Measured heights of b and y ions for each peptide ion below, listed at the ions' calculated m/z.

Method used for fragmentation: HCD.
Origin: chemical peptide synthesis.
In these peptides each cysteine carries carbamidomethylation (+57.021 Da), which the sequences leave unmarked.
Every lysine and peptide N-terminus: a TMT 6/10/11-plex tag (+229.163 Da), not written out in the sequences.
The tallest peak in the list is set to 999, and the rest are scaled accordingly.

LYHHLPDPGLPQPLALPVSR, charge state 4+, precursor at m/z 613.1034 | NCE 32
175.119	20	y_1
229.640	30	y_4++
262.151	10	y_2
343.254	20	b_1
361.219	10	y_3
390.721	110	b_4++
426.769	180	y_8++
447.263	160	b_5++
458.272	310	y_4
490.608	10	b_11+++
495.790	10	b_6++
506.318	10	b_2
533.294	20	b_12+++
539.324	40	y_10++
553.303	280	b_7++
565.645	20	b_13+++
571.356	120	y_5
601.830	10	b_8++
630.340	420	b_9++
642.393	370	y_6
686.882	999	b_10++
730.417	10	y_14++
735.409	30	b_11++
755.477	100	y_7
780.435	90	b_4
799.438	310	b_12++
852.530	699	y_8
893.519	240	b_5
980.589	20	y_9
1077.641	20	y_10
1105.599	60	b_7
1372.757	20	b_10

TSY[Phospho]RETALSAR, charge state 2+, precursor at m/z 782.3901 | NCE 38
175.119	999	y_1
246.156	210	y_2
331.218	200	b_1
333.188	260	y_3
418.250	60	b_2
446.272	150	y_4
473.715	20	b_5++
517.309	150	y_5
524.239	30	b_6++
559.758	30	b_7++
616.300	50	b_8++
617.285	50	y_10++
618.357	240	y_6
659.816	70	b_9++
661.280	20	b_3
695.334	180	b_10++
747.400	130	y_7
817.381	70	b_4
946.423	40	b_5
1118.508	40	b_7
1231.592	50	b_8
1233.562	40	y_10
1318.624	40	b_9
1389.661	80	b_10

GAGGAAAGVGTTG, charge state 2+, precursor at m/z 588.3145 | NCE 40
177.087	210	y_2
278.135	20	y_3
287.192	30	b_1
358.229	60	b_2
415.250	40	b_3
472.272	110	b_4
543.309	460	b_5
614.346	639	b_6
685.383	420	b_7
742.405	999	b_8
841.473	110	b_9
898.494	70	b_10